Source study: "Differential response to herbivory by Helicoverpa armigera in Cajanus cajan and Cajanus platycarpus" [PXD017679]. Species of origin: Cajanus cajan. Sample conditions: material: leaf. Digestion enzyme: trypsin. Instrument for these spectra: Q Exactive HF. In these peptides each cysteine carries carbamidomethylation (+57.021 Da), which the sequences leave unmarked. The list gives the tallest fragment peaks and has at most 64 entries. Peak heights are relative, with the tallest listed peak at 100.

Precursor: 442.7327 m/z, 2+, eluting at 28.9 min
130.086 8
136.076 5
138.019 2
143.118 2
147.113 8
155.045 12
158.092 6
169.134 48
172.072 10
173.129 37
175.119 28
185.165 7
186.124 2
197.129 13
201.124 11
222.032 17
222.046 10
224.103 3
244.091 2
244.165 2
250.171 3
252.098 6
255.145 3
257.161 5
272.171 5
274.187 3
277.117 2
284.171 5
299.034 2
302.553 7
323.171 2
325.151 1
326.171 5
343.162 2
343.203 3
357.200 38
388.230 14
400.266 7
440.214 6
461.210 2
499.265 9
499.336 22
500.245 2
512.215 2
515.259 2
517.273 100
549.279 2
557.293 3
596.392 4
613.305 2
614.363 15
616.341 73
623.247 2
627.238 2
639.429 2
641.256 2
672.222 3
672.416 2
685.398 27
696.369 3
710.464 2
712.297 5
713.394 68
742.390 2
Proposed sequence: GNPVENVR, very strong
Elemental formula: C36H61N13O13 | Calculated mass: 883.4512 Da | Precursor error: -0.4 ppm | Backbone bonds with an ion: 6 of 7 | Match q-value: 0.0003 | Protein: phosphoglucomutase (alpha-D-glucose-1,6-bisphosphate-dependent) (KK1_014387, A0A151SVY8) | Protein positions: 119-126 | Protein's organism: Cajanus cajan | Precursor neutral mass: 883.451 Da | Order not shown by the fragments: G1-N2
Interpreted peaks:
130.086 8 unassigned
136.076 5 unassigned
138.019 2 unassigned
143.118 2 unassigned
147.113 8 unassigned
155.045 12 b2-17
158.092 6 y1-17
169.134 48 int(PV-28)
172.072 10 b2
173.129 37 unassigned
175.119 28 y1
185.165 7 unassigned
186.124 2 unassigned
197.129 13 int(PV)
201.124 11 unassigned
222.032 17 unassigned
222.046 10 unassigned
224.103 3 unassigned
244.091 2 int(EN)
244.165 2 unassigned
250.171 3 unassigned
252.098 6 b3-17
255.145 3 unassigned
257.161 5 y2-17
272.171 5 unassigned
274.187 3 y2
277.117 2 unassigned
284.171 5 unassigned
299.034 2 unassigned
302.553 7 unassigned
323.171 2 unassigned
325.151 1 int(VEN-18)
326.171 5 int(PVE)
343.162 2 int(VEN)
343.203 3 unassigned
357.200 38 y6^2+
388.230 14 y3
400.266 7 unassigned
440.214 6 int(NPVE)
461.210 2 unassigned
499.265 9 y4-18
499.336 22 unassigned
500.245 2 y4-17
512.215 2 unassigned
515.259 2 unassigned
517.273 100 y4
549.279 2 unassigned
557.293 3 unassigned
596.392 4 unassigned
613.305 2 unassigned
614.363 15 unassigned
616.341 73 y5
623.247 2 unassigned
627.238 2 unassigned
639.429 2 unassigned
641.256 2 unassigned
672.222 3 unassigned
672.416 2 unassigned
685.398 27 unassigned
696.369 3 y6-17
710.464 2 unassigned
712.297 5 unassigned
713.394 68 y6
742.390 2 unassigned
Probably mixed in: SLADVKPR/2 at m/z 443.26, with 201.124 (b2); 272.171 (y2); 400.266 (y3); 499.336 (y4); 614.363 (y5); 685.398 (y6)